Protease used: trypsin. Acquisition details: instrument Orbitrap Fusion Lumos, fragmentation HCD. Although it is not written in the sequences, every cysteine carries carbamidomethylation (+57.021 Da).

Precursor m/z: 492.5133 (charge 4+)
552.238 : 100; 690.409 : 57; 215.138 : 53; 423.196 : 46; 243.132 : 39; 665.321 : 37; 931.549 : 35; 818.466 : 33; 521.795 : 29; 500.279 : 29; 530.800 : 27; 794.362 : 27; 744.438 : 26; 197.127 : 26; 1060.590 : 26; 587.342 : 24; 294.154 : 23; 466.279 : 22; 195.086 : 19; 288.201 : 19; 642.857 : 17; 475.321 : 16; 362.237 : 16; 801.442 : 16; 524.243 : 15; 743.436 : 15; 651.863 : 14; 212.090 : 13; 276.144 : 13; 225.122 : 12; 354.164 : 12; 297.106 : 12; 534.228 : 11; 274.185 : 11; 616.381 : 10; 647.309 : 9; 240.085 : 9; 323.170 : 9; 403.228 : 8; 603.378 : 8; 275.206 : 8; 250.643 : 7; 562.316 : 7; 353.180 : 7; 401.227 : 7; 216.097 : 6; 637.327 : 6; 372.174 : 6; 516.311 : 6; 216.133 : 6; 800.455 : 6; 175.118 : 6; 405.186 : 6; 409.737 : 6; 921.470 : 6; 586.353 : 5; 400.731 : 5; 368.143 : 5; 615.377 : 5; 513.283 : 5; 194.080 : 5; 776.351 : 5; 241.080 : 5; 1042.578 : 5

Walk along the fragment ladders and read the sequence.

The precursor, m/z 492.5133 with charge state 4+, has neutral mass 1966.024 Da.

y ions, from the C-terminus, starting at water plus a proton (19.018):
y2 275.206: +256.188 = a gap consistent with K + K
y3 362.237: +87.031 = S
y4 475.321: +113.084 = L/I
y5 603.378: +128.057 = Q
y6 690.409: +87.031 = S
y7 818.466: +128.057 = Q
y8 931.549: +113.083 = L/I
y9 1060.590: +129.041 = E
End of the y ladder to MH+: 906.44 = residues not identified by this step

b series, read from the N-terminus, beginning at a proton (1.007):
b2 195.086: +194.079 = perhaps G + H (order unknown)
b3 294.154: +99.068 = V
b4 423.196: +129.042 = a gap consistent with E
b5 552.238: +129.042 = E
b6 665.321: +113.083 = L/I
b7 794.362: +129.041 = E

The complement of y 1060.590 lies 113.09 from b 794.362: L/I

The steps fix [gap 194.079]V[gap 129.042]ELELELQSQLS[gap 256.188], where a mass stands for residues that they leave open. L stands for leucine or isoleucine, which have the same mass.

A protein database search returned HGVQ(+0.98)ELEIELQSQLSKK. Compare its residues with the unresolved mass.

- HG: calculated 194.080, observed 194.079
- Q(+0.98): calculated 129.043, observed 129.042
- KK: calculated 256.190, observed 256.188
Whole peptide: calculated 1966.037 Da, measured 1966.024.

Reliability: very high
Peak assignments:
* 552.238 = b5
* 690.409 = y6
* 215.138 = internal EL-CO
* 423.196 = b4
* 243.132 = internal EL
* 665.321 = b6
* 931.549 = y8
* 818.466 = y7
* 521.795 = y9-H2O 2+
* 530.800 = y9 2+
* 794.362 = b7
* 1060.590 = y9
* 587.342 = y10 2+
* 294.154 = b3
* 466.279 = y8 2+
* 195.086 = b2
* 642.857 = y11-H2O 2+
* 475.321 = y4
* 362.237 = y3
* 801.442 = y7-NH3
* 524.243 = a5
* 651.863 = y11 2+
* 276.144 = b3-H2O
* 225.122 = internal EL-H2O
* 354.164 = internal Q(+0.98)EL-H2O
* 534.228 = b5-H2O
* 647.309 = b6-H2O
* 603.378 = y5
* 275.206 = y2
* 401.227 = y7-NH3 2+
* 216.097 = internal QS
* 637.327 = a6
* 372.174 = internal Q(+0.98)EL
* 216.133 = internal SK
* 800.455 = y7-H2O
* 405.186 = b4-H2O
* 409.737 = y7 2+
* 586.353 = y5-NH3
* 400.731 = y7-H2O 2+
* 776.351 = b7-H2O
* 1042.578 = y9-H2O